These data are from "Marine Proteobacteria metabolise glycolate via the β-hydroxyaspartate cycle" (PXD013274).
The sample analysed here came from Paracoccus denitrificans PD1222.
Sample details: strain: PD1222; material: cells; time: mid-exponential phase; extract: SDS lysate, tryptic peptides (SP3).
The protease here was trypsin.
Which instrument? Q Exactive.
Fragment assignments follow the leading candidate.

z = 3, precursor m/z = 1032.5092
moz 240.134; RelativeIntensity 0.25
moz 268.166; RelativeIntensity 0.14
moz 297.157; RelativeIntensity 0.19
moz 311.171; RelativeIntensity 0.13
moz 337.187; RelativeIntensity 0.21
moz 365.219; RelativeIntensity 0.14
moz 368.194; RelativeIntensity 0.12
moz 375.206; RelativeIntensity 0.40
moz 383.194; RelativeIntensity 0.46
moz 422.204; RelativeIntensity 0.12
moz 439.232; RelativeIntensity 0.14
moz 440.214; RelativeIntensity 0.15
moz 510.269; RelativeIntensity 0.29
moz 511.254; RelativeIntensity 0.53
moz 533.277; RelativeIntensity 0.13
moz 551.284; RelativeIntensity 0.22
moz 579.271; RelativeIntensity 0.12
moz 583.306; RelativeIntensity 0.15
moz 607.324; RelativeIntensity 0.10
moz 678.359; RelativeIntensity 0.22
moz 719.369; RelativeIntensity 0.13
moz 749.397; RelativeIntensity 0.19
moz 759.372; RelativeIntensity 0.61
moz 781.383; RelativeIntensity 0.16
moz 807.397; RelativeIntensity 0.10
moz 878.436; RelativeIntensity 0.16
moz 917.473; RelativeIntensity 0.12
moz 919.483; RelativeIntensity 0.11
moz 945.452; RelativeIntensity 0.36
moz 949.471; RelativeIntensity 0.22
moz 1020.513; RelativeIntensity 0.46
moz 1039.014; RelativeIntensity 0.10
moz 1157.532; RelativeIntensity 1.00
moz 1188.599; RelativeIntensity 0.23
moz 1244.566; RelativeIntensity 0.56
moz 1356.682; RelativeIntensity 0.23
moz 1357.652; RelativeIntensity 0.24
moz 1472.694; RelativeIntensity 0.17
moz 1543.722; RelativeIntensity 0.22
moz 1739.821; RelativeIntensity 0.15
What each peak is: 240.134 internal APA, 268.166 internal APV, 297.157 internal PAQ, 311.171 internal APAA, 337.187 internal PAAP, 365.219 internal PAPV, 368.194 internal APAQ, 375.206 y3, 383.194 internal PVAD, 422.204 b5-H2O, 439.232 internal PAQAA, 440.214 b5, 510.269 internal PAQAAA, 511.254 b6, 533.277 y5, 551.284 internal PAPVAD, 579.271 y10^2, 583.306 internal PVADLS, 759.372 y7, 807.397 b9, 878.436 b10, 945.452 y8, 949.471 b11, 1020.513 b12, 1157.532 y10, 1188.599 b14, 1244.566 y11, 1356.682 b16, 1357.652 y12, 1472.694 y13, 1543.722 y14, 1739.821 y16
Ranked matches:
* AEAPAAPAQAAAPAPAPVADLSPDWPEGTPMK (0.99)
Mods: none; Calculated mass: 3094.5070 Da; Precursor error: -0.4 ppm; Share of listed intensity explained: 88%; Bonds covered: 17 of 31; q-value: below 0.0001; Source protein: Pyruvate dehydrogenase E1 component subunit beta (Pden_3891, A1B8W3); Species: Paracoccus denitrificans